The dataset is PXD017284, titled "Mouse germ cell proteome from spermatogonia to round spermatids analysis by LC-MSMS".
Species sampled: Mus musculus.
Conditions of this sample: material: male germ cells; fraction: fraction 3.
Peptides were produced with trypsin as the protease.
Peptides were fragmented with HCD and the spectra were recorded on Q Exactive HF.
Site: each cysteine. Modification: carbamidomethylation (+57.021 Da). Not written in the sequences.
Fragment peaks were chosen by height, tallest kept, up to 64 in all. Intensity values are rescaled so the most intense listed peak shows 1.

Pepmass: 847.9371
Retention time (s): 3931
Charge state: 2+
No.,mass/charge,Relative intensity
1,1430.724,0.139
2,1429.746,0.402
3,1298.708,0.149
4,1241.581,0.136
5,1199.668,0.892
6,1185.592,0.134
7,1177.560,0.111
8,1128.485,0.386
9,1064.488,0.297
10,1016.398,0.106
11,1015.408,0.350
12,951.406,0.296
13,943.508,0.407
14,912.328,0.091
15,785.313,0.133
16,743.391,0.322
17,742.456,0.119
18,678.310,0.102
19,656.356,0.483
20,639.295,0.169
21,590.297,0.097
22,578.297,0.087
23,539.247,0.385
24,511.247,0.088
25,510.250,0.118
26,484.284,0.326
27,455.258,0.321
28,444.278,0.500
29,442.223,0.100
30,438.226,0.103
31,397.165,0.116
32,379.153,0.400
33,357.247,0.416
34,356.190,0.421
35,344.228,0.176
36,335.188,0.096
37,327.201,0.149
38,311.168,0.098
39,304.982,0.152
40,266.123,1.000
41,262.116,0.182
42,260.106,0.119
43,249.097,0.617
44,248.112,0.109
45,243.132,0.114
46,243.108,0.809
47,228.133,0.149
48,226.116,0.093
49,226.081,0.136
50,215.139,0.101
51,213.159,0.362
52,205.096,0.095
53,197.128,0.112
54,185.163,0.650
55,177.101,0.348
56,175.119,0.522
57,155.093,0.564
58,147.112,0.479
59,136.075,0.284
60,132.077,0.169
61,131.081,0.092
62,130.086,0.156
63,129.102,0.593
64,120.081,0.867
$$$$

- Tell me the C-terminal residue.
  K (lysine).

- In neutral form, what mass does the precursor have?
  1693.860 Da, from (m/z − 1.00728) × 2.

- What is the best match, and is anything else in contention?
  {"HQMLEISLSPDSPLK": 0.99}

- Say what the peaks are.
  129.102 -> y1-H2O, 130.086 -> y1-NH3, 147.112 -> y1, 248.112 -> b2-H2O, 249.097 -> b2-NH3, 266.123 -> b2, 357.247 -> y3, 379.153 -> b3-H2O, 397.165 -> b3, 444.278 -> y4, 510.250 -> b4, 639.295 -> b5, 656.356 -> y6, 743.391 -> y7, 943.508 -> y9, 1298.708 -> y12, 1429.746 -> y13
Probable second peptide in the scan: VINQILTEMDGM(+15.99)STK/2 at m/z 848.41, with 213.159 -> b2, 327.201 -> b3, 455.258 -> b4, 539.247 -> y5, 785.313 -> y7, 1015.408 -> y9, 1128.485 -> y10